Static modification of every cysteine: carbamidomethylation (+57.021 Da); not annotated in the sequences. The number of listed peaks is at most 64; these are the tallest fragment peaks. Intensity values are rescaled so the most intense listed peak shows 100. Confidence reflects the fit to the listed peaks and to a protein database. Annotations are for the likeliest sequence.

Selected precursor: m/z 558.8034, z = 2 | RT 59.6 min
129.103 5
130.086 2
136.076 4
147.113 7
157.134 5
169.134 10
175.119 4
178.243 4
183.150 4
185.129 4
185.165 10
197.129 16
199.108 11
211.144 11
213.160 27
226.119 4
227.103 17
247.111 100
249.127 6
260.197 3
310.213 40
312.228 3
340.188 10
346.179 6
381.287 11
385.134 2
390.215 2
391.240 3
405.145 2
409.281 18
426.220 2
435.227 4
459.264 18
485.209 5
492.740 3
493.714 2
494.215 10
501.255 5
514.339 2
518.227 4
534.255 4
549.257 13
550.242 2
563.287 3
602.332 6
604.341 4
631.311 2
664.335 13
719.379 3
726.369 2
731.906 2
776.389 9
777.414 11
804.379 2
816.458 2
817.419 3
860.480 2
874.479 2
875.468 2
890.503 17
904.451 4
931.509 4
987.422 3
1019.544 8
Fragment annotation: 147.113 = y1+, 260.197 = y2+, 391.240 = y3+, 563.287 = y5+, 664.335 = y6+, 777.414 = y7+, 890.503 = y8+, 1019.544 = y9+, 227.103 = b2+, 340.188 = b3+, 726.369 = b7+, 129.103 = y1-H2O+, 130.086 = y1-NH3+, 199.108 = a2+, 405.145 = internal TGDM
Call: PELITGDMIK
Conf.: 99%
PTMs: none
Elemental formula: C49H85N11O16S
Monoisotopic mass: 1115.5896 Da
Precursor error: +2.3 ppm
Matched intensity: 22%
Bond coverage: 8 of 9
Species: Moorella thermoacetica

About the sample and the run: Sample source (organism): Moorella thermoacetica ATCC 39073. Sample conditions: strain: ATCC 39073. Digestion of the proteins employed trypsin. Instrument = Orbitrap Fusion Lumos; fragmentation = HCD.